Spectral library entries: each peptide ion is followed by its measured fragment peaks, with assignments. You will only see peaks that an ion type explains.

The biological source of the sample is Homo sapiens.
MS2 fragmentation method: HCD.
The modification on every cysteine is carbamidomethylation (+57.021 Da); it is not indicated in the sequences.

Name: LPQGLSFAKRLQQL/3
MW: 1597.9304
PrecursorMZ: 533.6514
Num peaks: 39
101.071 24 imm Q
120.081 87 imm F
132.102 28 y1
143.117 9 internal GL-28
171.112 8 internal GL
173.128 8 internal LS-28
183.112 6 internal LS-18
183.149 24 a2
186.086 6 internal QG
198.123 14 internal PQ-28
200.139 7 internal AK
201.123 26 internal LS
211.144 14 b2
226.118 36 internal PQ
242.149 16 y2-18
243.133 13 y2-17
260.160 9 y2
283.140 13 internal PQG
299.172 9 internal QGL
368.230 6 a4
396.224 10 b4
483.253 9 internal PQGLS
495.955 100 y13^3
545.820 13 y9^2
622.364 20 y11-17^2
630.326 6 internal PQGLSF
630.872 53 y11^2
657.405 13 y5
685.899 23 y12-18^2
686.391 58 y12-17^2
694.904 34 y12^2
725.907 8 b13-17^2
734.917 10 y13-17^2
743.428 60 y13^2
785.496 12 y6
856.540 13 y7
1003.599 10 y8
1090.632 16 y9
1260.743 11 y11
Confidence in the match: secure

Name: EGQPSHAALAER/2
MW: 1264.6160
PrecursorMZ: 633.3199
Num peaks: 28
110.072 9 imm H
157.097 1 internal PS-28
169.062 8 b2-18
175.120 14 y1
185.093 1 internal PS
186.089 17 internal GQ
287.137 2 a3
297.121 17 b3-18
304.165 3 y2
315.133 14 b3
375.201 10 y3
384.213 23 y7^2
427.728 7 y8^2
467.256 6 y9-18^2
476.257 86 y9^2
488.287 7 y4
531.278 3 y10-18^2
531.776 15 y10-17^2
559.323 26 y5
568.797 9 y11^2
618.270 3 b6-18
624.314 78 parent-18^2
630.361 35 y6
707.316 2 b7
760.339 3 b8-18
767.420 24 y7
854.448 17 y8
951.506 100 y9
Confidence in the match: secure

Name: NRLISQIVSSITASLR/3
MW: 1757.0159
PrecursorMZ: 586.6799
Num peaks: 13
175.119 22 y1
329.181 33 internal ISQ
375.234 22 y3
428.250 9 internal SQIV
442.263 18 internal LISQ
446.272 40 y4
547.319 100 y5
578.831 10 y11-18^2
660.400 15 y6
747.436 20 y7
834.467 58 y8
933.534 38 y9
1046.615 13 y10
Confidence in the match: secure

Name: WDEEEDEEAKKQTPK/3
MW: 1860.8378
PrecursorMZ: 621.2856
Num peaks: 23
129.103 100 y1-18
130.087 17 y1-17
147.113 26 y1
159.092 79 imm W
226.155 19 y2-18
244.166 52 y2
345.214 12 y3
356.109 12 internal DEE-18
374.122 14 internal DEE
473.278 11 y4
587.316 14 y10^2
601.371 25 y5
615.616 12 parent-17^3
642.834 12 y11-18^2
651.836 18 y11^2
707.349 16 y12-18^2
716.357 14 y12^2
729.468 12 y6
771.869 18 y13-18^2
780.878 24 y13^2
800.515 15 y7
838.392 27 y14^2
929.553 12 y8
Confidence in the match: secure

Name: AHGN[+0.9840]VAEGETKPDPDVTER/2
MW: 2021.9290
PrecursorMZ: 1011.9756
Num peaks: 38
110.072 3 imm H
175.119 10 y1
181.109 3 a2
209.103 23 b2
266.125 9 b3
381.152 19 b4
405.210 5 y3
452.227 4 a5
480.220 18 b5
504.278 21 y4
551.258 8 b6
680.300 13 b7
716.358 100 y6
772.366 3 y14^2
821.900 21 y15^2
866.365 10 b9
879.415 9 y16^2
898.917 3 y17-18^2
907.924 46 y17^2
928.438 35 y8
967.414 5 b10
976.456 11 y18^2
1002.969 14 parent-18^2
1003.468 18 parent-17^2
1056.534 7 y9
1095.507 19 b11
1157.582 11 y10
1286.620 2 y11
1289.571 2 b13-18
1307.588 47 b13
1343.645 17 y12
1472.687 6 y13
1519.665 8 b15
1543.725 17 y14
1642.794 13 y15
1757.820 4 y16
1814.841 7 y17
1848.825 2 b18
Confidence in the match: secure